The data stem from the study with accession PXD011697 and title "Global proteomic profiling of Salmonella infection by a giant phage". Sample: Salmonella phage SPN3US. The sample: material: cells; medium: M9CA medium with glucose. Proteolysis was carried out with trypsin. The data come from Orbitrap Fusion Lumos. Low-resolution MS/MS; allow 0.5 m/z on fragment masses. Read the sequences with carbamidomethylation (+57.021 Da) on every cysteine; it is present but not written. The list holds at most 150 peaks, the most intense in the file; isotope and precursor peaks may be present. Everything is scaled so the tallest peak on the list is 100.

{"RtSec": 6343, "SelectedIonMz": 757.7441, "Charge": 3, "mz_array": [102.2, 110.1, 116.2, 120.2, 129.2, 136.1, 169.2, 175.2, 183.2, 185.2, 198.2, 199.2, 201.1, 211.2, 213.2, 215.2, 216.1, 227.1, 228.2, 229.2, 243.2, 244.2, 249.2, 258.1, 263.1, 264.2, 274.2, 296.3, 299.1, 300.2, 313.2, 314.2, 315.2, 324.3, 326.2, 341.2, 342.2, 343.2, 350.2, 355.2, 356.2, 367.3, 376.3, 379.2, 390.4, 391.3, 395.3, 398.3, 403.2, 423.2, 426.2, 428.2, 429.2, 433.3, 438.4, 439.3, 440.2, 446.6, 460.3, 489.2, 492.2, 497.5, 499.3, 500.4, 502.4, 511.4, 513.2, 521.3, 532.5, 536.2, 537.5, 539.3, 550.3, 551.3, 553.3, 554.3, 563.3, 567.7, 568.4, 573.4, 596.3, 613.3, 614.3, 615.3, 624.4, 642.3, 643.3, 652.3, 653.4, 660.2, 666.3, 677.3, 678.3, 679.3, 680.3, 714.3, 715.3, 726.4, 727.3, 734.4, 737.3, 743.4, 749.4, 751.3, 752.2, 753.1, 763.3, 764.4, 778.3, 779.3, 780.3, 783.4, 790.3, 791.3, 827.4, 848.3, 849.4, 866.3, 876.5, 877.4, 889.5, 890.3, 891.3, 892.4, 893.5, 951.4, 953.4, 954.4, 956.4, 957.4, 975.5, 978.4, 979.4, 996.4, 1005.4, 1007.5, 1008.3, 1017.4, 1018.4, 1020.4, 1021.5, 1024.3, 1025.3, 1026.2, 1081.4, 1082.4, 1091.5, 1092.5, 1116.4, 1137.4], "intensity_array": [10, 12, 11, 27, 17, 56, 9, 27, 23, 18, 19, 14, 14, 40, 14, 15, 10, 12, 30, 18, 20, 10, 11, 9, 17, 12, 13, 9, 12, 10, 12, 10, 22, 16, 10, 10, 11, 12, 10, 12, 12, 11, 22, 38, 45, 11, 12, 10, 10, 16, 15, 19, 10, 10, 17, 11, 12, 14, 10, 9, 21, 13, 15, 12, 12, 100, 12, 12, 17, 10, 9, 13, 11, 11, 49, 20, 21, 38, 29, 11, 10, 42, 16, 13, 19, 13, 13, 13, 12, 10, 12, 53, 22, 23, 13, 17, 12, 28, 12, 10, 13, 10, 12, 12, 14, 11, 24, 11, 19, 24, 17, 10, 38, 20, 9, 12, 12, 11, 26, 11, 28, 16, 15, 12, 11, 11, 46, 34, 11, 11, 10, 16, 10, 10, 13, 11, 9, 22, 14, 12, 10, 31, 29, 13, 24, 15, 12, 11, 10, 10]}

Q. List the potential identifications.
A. GSAPLINDPLLVQYINALGM[Oxidation]R 99%

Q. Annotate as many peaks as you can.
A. immonium Y 136.1 | y1 175.2 | b4 313.2 | y3 379.2 | b5 426.2 | y4 492.2 | b6 539.3 | y5 563.3 | y6 677.3 | y6+i 678.3 | y7 790.3 | y7+i 791.3 | y8 953.4 | y8+i 954.4 | b10 978.4 | b10+i 979.4 | y9 1081.4 | y9+i 1082.4 | b11 1091.5

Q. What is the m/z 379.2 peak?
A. mz=379.2; ion=y3; description=the last 3 residues (GMR), charge 1+

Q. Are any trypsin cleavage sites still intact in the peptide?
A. Zero missed sites.

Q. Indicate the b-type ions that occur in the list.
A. b4, b5, b6, b10 and b11.